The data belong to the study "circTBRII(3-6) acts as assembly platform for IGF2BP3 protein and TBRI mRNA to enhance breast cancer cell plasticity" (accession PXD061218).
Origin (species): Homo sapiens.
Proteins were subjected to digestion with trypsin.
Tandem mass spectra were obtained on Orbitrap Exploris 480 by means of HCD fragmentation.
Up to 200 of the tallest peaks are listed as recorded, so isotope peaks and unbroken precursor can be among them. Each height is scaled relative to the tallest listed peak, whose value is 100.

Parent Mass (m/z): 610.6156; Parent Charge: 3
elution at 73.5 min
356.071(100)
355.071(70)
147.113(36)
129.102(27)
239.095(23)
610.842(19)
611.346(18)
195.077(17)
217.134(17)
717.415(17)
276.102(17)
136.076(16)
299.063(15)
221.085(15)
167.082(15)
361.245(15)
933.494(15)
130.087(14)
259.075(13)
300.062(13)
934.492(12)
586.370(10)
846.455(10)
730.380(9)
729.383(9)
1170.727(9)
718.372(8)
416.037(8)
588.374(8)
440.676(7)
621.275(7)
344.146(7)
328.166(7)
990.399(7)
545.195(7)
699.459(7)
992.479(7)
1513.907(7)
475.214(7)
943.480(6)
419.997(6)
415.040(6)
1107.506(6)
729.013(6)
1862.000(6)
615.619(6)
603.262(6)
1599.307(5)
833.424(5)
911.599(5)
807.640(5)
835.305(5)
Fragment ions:
147.113	y(1)
129.102	y(1)-H2O
717.415	y(6)
276.102	b(2)
361.245	y(3)
933.494	y(8)
130.087	y(1)-NH3
259.075	b(2)-NH3
934.492	y(8) 13C
846.455	y(7)
588.374	y(5)
621.275	b(5)
603.262	b(5)-H2O
Likeliest peptide: QM(ox)PFTEM(ox)SEENITIK (confident)
Modified residues: oxidation on M2 and oxidation on M7; Calculated mass: 1828.8223 Da; Mass error: +1.5 ppm; Intensity explained: 27%; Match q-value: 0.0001; Observed mass: 1828.825 Da